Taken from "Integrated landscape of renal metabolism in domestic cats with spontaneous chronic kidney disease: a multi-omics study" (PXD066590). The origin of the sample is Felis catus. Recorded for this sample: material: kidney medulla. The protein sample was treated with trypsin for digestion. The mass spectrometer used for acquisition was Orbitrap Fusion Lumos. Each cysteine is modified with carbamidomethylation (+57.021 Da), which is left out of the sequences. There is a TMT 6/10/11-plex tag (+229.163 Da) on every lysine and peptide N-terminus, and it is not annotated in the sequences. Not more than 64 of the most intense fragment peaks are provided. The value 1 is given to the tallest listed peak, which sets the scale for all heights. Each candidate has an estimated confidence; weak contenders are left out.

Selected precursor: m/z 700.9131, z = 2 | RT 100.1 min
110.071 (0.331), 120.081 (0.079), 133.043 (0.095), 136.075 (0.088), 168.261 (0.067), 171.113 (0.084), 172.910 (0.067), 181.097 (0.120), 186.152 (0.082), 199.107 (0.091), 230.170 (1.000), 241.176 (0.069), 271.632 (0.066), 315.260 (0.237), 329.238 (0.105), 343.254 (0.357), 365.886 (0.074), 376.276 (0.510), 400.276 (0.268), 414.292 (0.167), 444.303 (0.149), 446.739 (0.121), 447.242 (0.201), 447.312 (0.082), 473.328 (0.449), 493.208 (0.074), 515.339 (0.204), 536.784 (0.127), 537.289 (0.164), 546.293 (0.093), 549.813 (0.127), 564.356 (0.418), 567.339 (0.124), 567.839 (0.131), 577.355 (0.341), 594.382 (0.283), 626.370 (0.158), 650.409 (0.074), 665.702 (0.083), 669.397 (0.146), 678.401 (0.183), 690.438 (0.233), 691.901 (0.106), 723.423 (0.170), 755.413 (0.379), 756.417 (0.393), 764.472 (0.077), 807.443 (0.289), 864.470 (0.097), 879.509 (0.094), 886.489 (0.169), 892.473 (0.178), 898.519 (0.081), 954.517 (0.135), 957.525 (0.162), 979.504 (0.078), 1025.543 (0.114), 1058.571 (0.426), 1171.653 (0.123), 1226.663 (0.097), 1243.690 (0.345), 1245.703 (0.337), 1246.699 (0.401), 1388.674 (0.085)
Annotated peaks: y_1 (376.28), y_2 (447.31), y_3 (594.38), y_4 (723.42), y_5 (886.49), y_6 (957.53), y_7 (1058.57), b_1 (343.25), b_2 (444.30), b_3 (515.34), b_4 (678.40), b_5 (807.44), b_6 (954.52), b_7 (1025.54), y_3-NH3 (577.36), a_1 (315.26), a_4 (650.41), parent-H2O^2 (691.90), immonium F (120.08), immonium Y (136.08), whole tag (230.17)
Peptide call: LTAYEFAK (confidence 99%)
Chemical formula: C61[13C]8H107N11[15N]2O17
Mass error: -0.0 ppm
Backbone bonds with an ion: 7 of 7
From protein: Estradiol 17-beta-dehydrogenase 11 (HSD17B11, A0ABI7YRL8)
Species: Felis catus
Residues the ladder does not order: none